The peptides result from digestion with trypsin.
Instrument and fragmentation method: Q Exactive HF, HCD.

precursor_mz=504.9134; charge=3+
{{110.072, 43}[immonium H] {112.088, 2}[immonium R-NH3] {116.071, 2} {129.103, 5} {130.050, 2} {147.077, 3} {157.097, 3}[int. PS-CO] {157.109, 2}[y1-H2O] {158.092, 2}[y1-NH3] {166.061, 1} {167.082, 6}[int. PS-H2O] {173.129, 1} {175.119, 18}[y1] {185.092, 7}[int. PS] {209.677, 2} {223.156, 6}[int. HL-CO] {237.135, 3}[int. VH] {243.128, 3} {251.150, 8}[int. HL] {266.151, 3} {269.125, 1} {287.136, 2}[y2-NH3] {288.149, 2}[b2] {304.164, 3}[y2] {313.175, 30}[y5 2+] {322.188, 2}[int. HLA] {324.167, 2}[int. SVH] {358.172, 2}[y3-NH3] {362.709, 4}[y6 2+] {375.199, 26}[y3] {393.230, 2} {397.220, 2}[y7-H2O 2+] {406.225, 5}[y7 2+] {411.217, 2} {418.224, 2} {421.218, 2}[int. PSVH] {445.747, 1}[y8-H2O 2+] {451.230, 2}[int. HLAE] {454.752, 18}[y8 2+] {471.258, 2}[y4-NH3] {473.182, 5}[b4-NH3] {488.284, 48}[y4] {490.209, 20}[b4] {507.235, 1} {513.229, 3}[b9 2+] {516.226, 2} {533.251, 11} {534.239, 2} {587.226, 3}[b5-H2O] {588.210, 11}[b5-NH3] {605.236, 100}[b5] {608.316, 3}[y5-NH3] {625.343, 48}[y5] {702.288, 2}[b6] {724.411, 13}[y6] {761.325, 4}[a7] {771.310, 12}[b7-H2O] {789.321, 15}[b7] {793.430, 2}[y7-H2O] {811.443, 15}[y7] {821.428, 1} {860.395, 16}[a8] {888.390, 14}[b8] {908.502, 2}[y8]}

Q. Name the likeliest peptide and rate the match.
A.
* RMSDDPSVHLAER (prob. 0.99)

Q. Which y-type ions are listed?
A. y1, y2, y3, y4, y5, y6, y7 and y8.

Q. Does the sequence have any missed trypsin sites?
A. Yes, 1: after R1.